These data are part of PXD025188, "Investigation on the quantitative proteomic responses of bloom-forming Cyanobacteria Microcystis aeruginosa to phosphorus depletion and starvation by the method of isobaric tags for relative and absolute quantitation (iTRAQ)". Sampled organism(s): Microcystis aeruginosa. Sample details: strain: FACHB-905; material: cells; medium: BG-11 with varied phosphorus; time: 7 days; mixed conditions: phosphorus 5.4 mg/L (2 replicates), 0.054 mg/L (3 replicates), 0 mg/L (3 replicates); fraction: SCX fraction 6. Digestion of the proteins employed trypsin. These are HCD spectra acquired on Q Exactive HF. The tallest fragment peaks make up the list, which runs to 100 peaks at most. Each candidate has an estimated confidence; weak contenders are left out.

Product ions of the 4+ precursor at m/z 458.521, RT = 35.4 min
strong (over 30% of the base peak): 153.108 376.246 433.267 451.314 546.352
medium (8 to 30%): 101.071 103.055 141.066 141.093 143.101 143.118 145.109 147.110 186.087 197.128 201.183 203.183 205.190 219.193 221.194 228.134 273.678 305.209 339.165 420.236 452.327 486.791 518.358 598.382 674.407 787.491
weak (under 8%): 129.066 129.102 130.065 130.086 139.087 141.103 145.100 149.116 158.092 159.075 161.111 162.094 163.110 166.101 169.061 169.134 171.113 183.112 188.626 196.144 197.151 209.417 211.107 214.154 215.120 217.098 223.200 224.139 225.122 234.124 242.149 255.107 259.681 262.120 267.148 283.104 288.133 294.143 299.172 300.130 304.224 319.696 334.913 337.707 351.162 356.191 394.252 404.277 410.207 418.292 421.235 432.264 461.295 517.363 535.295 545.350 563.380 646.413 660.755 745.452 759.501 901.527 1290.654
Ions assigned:
- y1 +K[iTRAQ8plex], 451.314
- y2 +F, 598.382
- y3 +F, 745.452
- b1 +[iTRAQ8plex]-A, 376.246
- b2 +G, 433.267
- b3 +I, 546.352
- b4 +Q, 674.407
- b5 +L, 787.491
- b6 +N, 901.527
- a3, 518.358
- a4, 646.413
- a5, 759.501
- int QLN, 356.191
- imm(Q), 101.071
- intact tag, 305.209
Candidate peptides:
* [iTRAQ8plex]-AGIQLNANFFK[iTRAQ8plex], 99%
Mods: an iTRAQ 8-plex tag on the N-terminus and an iTRAQ 8-plex tag on K11; Calculated mass: 1830.0613 Da; Bonds covered: 9 of 10; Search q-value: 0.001; Protein match: Glyceraldehyde-3-phosphate dehydrogenase (MAE_34890, B0JMM6); Residues whose order the peaks leave open: A7-N8